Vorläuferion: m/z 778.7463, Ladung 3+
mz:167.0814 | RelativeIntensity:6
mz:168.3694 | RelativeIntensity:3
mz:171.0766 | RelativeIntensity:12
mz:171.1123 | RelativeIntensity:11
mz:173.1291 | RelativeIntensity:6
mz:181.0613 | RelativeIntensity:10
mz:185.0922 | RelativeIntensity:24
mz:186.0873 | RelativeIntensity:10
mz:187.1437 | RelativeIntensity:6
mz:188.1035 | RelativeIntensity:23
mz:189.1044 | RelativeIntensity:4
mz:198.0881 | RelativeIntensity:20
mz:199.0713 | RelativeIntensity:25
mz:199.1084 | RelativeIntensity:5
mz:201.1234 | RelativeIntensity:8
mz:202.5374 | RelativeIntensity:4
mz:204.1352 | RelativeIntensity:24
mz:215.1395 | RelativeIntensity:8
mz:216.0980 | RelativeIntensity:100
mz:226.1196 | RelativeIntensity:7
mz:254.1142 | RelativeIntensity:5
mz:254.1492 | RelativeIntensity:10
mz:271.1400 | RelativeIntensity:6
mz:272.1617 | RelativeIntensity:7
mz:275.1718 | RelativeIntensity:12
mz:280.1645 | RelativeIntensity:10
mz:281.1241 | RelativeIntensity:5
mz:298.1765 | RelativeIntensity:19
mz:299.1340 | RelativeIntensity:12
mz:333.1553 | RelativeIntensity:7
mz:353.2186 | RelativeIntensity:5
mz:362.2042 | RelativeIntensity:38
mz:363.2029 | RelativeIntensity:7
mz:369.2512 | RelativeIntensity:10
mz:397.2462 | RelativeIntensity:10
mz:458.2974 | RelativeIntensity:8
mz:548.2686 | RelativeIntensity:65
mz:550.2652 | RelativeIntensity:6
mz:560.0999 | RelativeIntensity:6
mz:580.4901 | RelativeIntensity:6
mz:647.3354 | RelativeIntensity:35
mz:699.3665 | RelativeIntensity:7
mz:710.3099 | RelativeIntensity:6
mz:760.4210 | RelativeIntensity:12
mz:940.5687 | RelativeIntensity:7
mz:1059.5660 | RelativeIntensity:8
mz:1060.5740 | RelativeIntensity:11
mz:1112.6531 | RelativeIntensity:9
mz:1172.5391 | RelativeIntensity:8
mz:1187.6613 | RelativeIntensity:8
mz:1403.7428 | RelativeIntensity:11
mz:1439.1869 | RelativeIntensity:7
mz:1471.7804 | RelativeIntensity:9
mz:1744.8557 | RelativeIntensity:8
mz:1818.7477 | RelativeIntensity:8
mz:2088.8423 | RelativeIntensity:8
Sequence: no reliable match
Precursor neutral mass: 2333.217 Da

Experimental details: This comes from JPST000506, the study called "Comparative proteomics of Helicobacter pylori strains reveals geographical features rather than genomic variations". Sample details: organism: Helicobacter pylori. Digested with trypsin.